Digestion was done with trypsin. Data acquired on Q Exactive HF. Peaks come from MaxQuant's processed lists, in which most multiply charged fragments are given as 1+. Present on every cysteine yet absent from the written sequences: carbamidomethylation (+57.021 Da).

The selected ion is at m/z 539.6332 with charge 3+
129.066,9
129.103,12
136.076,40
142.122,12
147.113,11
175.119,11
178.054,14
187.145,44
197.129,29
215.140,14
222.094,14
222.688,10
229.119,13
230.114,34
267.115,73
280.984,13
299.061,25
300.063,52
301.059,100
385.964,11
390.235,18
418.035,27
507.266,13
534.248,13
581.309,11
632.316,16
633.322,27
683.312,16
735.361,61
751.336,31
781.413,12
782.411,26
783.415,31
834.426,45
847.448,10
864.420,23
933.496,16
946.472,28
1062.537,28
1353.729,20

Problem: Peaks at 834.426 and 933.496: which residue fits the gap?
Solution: Gap of 99.070 observed, consistent with residue mass 99.068 for valine (V).

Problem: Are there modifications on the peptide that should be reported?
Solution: No modifications to list.

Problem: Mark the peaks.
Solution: {"y1": 175.119, "y6": 735.361, "y7": 834.426, "y8": 933.496, "y9": 1062.537, "y10++": 581.309, "b2": 215.140, "b2-H2O": 197.129, "a2": 187.145}

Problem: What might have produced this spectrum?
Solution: ITQIVEVVSESEKR
Match probability: 99%

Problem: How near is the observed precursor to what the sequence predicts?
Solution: Taking 539.6333 as the calculated m/z, the error equals -0.2 ppm.